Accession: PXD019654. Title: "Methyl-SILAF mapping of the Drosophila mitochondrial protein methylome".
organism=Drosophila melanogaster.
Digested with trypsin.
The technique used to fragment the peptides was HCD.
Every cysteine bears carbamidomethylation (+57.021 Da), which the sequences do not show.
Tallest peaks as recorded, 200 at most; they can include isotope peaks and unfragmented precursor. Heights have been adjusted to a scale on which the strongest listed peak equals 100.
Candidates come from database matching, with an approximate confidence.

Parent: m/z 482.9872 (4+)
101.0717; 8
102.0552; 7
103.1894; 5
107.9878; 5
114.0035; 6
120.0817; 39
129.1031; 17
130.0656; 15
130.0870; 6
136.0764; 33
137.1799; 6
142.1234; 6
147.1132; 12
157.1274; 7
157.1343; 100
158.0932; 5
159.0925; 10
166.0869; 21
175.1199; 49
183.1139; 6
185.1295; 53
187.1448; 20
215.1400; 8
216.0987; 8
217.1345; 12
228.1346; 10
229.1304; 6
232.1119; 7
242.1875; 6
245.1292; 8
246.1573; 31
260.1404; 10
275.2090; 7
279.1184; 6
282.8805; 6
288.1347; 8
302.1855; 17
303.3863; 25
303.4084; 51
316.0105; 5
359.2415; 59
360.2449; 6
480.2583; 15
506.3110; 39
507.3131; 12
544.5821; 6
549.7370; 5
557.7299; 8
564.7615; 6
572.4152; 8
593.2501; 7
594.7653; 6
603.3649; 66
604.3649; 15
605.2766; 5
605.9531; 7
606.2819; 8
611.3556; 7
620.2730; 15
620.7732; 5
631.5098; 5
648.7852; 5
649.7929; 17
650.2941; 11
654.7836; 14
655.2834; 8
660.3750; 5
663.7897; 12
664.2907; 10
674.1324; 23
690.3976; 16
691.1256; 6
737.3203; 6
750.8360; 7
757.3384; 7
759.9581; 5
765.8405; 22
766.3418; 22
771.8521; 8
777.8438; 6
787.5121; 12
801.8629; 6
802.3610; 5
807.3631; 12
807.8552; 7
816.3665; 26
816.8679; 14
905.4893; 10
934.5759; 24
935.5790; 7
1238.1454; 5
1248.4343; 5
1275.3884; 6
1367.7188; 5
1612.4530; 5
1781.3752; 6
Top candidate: IALTGGVENMSQSPFIAR with a calcium ion in place of two protons (+37.947 Da) (unlocalised)
Confidence in the match: very likely
Organism: Drosophila melanogaster
Peak annotations: 175.1199: y1+; 246.1573: y2+; 359.2415: y3+; 506.3110: y4+; 603.3649: y5+; 302.1855: y5++; 690.3976: y6+; 905.4893: y8+; 765.8405: y14++; 816.3665: y15++; 185.1295: b2+; 158.0932: y1-NH3+; 229.1304: y2-NH3+; 807.3631: y15-H2O++; 157.1343: a2+; 187.1448: internal-LT-CO; 215.1400: internal-LT; 216.0987: internal-SQ; 217.1345: internal-PF-CO; 245.1292: internal-PF; 101.0717: immonium Q; 120.0817: immonium F; 360.2449: y3+ iso1; 507.3131: y4+ iso1; 604.3649: y5+ iso1; 766.3418: y14++ iso1; 816.8679: y15++ iso1